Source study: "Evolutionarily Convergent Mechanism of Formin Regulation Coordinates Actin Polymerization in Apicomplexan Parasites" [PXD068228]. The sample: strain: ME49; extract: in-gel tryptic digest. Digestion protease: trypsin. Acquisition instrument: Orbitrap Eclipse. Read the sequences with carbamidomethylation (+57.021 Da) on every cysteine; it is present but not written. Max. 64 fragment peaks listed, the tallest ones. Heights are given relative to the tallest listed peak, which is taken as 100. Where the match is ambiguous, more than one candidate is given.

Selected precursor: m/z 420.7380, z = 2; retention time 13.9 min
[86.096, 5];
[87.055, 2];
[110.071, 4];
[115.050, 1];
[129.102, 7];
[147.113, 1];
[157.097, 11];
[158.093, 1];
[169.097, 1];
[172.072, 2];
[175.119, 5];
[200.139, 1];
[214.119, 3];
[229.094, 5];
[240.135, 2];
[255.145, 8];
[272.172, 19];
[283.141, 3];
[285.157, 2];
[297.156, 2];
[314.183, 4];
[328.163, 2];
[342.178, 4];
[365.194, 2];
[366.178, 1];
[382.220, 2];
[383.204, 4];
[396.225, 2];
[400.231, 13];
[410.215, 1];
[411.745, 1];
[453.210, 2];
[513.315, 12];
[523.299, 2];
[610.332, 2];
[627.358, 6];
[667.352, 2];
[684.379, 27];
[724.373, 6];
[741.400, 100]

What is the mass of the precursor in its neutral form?
839.461 Da; that is (m/z − 1.00728) times 2.

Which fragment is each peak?
mz,ion
175.119,y1 +R
272.172,y2 +P
400.231,y3 +Q
513.315,y4 +I
627.358,y5 +N
314.183,y5(2+)
684.379,y6 +G
741.400,y7 +G
157.097,b2 +VG
214.119,b3 +G
328.163,b4 +N
158.093,y1-NH3
255.145,y2-NH3
382.220,y3-H2O
383.204,y3-NH3
610.332,y5-NH3
667.352,y6-NH3
724.373,y7-NH3
129.102,a2
115.050,GG internal
172.072,GN internal
229.094,GGN internal
285.157,GNI internal
342.178,GGNI internal
86.096,L/I immonium
87.055,N immonium

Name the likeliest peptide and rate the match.
1. VGGNIQPR (confidence 99%)

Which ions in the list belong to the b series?
b2, b3 and b4.

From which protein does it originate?
60S ribosomal protein L7a (RPL7A, A0A125YW75), residues 49 to 56.

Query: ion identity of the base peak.
That peak, m/z 741.400, is y7: the last 7 residues (GGNIQPR), charge 1+.

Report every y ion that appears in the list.
y1, y2, y3, y4, y5, y6 and y7.